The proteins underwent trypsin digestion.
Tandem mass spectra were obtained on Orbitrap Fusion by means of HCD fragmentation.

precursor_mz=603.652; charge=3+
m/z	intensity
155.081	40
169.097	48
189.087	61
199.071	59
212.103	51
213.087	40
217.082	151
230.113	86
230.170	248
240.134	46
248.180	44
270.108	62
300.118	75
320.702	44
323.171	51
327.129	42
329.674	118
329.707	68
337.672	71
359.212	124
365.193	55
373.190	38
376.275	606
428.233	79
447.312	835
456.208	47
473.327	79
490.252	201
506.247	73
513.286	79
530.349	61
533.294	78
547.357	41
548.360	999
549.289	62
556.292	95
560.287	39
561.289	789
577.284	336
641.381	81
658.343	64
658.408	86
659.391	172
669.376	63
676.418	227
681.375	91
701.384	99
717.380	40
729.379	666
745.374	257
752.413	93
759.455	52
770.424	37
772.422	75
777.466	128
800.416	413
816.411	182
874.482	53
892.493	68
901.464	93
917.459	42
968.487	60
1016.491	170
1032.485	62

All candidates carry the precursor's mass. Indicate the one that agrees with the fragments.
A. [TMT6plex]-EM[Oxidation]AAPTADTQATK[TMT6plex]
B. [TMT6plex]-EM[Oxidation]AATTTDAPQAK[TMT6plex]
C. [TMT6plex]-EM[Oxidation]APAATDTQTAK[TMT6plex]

Answer: C
Matching the b and y ions to the spectrum gives 11 for A, 5 for B and 13 for C.

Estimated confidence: high
Identified fragments:
y1: 376.28
y2: 447.31
y3: 548.36
y4: 676.42
y5: 777.47
y6: 892.49
b1: 359.21
b2: 506.25
b3: 577.28
b5: 745.37
b6: 816.41
b7: 917.46
b8: 1032.49
y3-H2O: 530.35
y4-H2O: 658.41
y4-NH3: 659.39
y4-H2O²⁺: 329.71
y5-H2O: 759.46
y6-H2O: 874.48
b3-CH4SO: 513.29
b5-CH4SO: 681.38
b6-CH4SO: 752.41
b8-CH4SO: 968.49
a3: 549.29
a5: 717.38
internal-AP: 169.10
internal-TD-CO: 189.09
internal-TD-H2O: 199.07
internal-TQ-H2O: 212.10
internal-TD: 217.08
internal-TQ: 230.11
internal-APA: 240.13
internal-PAATD: 456.21
tag ion: 230.17